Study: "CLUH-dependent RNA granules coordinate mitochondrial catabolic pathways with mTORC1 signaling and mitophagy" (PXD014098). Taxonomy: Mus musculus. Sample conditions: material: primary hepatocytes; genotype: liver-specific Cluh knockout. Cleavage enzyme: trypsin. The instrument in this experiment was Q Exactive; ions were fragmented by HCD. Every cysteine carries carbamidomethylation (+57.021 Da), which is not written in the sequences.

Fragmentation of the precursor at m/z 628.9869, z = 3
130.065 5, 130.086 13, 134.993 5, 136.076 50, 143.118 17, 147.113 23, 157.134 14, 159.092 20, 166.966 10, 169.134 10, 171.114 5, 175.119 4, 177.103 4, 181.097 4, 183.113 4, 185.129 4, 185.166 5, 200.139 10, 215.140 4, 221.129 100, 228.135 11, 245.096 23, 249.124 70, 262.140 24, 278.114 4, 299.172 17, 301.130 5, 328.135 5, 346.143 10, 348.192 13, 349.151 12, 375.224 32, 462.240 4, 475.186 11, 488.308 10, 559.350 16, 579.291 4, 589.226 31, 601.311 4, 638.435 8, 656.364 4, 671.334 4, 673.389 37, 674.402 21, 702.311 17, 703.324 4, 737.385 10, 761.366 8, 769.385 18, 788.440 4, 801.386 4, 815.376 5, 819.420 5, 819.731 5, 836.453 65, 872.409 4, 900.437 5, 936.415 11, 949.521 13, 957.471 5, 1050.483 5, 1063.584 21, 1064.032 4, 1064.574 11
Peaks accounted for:
m/z 147.113: y1+
m/z 262.140: y2+
m/z 375.224: y3+
m/z 488.308: y4+
m/z 559.350: y5+
m/z 673.389: y6+
m/z 836.453: y7+
m/z 1063.584: y9+
m/z 769.385: y13++
m/z 249.124: b2+
m/z 348.192: b3+
m/z 936.415: b8+
m/z 130.086: y1-NH3+
m/z 656.364: y6-NH3+
m/z 819.420: y7-NH3+
m/z 737.385: y13-CH4SO++
m/z 221.129: a2+
m/z 157.134: int. AI-CO
m/z 185.129: int. AI
m/z 200.139: int. NI-CO
m/z 228.135: int. NI
m/z 245.096: int. PM[Oxidation]
m/z 278.114: int. YN
m/z 299.172: int. NAI
m/z 328.135: int. PM[Oxidation]T-H2O
m/z 346.143: int. PM[Oxidation]T
m/z 349.151: int. YNA
m/z 475.186: int. PM[Oxidation]TE
m/z 589.226: int. PM[Oxidation]TEN
m/z 702.311: int. PM[Oxidation]TENI
m/z 136.076: Imm-Y
Top candidate: TFVPM[Oxidation]TENIYNAIIDK
How sure: 99%
Theoretical neutral mass: 1883.9339 Da
Error: +2.6 ppm
Intensity explained: 75%
Cleavages seen: 11 of 15
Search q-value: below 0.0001
Organism: Mus musculus
Neutral mass: 1883.939 Da
Order taken from the database: T1-F2, P4-E7